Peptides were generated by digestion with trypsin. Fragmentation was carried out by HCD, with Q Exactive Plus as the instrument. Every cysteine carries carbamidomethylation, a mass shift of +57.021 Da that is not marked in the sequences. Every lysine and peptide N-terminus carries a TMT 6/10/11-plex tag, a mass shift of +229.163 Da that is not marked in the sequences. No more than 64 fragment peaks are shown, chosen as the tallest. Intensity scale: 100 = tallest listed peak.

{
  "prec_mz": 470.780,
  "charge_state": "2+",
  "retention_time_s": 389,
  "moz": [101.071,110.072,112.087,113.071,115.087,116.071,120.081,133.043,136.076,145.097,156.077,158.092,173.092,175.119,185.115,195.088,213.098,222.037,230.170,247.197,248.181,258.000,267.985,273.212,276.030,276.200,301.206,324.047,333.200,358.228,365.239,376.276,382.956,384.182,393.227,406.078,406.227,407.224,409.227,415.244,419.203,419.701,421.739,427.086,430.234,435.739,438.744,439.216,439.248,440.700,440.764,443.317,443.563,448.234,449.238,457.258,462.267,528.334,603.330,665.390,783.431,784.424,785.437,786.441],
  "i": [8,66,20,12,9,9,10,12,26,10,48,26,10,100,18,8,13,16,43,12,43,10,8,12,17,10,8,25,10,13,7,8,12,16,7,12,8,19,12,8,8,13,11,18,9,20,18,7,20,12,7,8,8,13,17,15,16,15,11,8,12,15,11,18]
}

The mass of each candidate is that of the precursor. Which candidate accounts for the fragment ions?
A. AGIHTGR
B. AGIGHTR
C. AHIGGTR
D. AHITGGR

B

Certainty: 0.95
Fragment assignments: 175.119 = y1, 301.206 = b1, 358.228 = b2, 528.334 = b4, 665.390 = b5, 333.200 = b5(2+), 158.092 = y1-NH3, 273.212 = a1, 443.317 = a3, 462.267 = p-NH3(2+), 110.072 = Imm-H, 112.087 = Imm-R-NH3, 230.170 = whole tag